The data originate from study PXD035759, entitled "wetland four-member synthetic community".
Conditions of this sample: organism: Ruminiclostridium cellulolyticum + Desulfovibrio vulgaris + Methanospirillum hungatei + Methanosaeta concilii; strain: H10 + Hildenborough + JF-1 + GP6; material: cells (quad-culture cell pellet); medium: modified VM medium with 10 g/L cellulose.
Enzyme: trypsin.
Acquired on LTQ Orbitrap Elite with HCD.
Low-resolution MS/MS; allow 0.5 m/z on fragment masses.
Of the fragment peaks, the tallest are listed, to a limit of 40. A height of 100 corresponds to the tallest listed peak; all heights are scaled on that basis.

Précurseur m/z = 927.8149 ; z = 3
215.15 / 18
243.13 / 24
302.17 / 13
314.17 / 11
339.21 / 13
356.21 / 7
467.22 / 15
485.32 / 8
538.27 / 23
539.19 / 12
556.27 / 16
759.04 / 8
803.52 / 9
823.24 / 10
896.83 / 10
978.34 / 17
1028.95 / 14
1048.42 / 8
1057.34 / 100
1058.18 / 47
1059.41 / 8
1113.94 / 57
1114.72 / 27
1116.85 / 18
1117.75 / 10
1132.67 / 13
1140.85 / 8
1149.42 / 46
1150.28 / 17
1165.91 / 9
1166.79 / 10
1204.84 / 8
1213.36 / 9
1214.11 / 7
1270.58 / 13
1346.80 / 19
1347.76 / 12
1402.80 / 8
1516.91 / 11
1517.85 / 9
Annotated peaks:
1057.34  y19++
1113.94  y20++
1149.42  y21++
243.13  b2
538.27  b5-H2O
1346.80  y12
215.15  a2
978.34  y17++
556.27  b5
467.22  b4-H2O
1028.95  y18++
1132.67  y10
1270.58  y23++
339.21  b3-H2O
1347.76  y12 isotope
1516.91  y14
896.83  y16++
823.24  y15++
1213.36  y22++
803.52  y7
1517.85  y14 isotope
759.04  y14++
485.32  b4
Putative IDs:
* EINQAIGTYFQGLTLDDVSQLEAKK | 99%
Modifications: none
Elemental formula: C123H197N31O42
Intensity explained: 67%
Backbone bonds with an ion: 13 of 24
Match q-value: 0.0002
Protein match: Flagellar protein FliL (Ccel_2040, B8I3P3)
Organism: Ruminiclostridium cellulolyticum
Precursor neutral mass: 2780.423 Da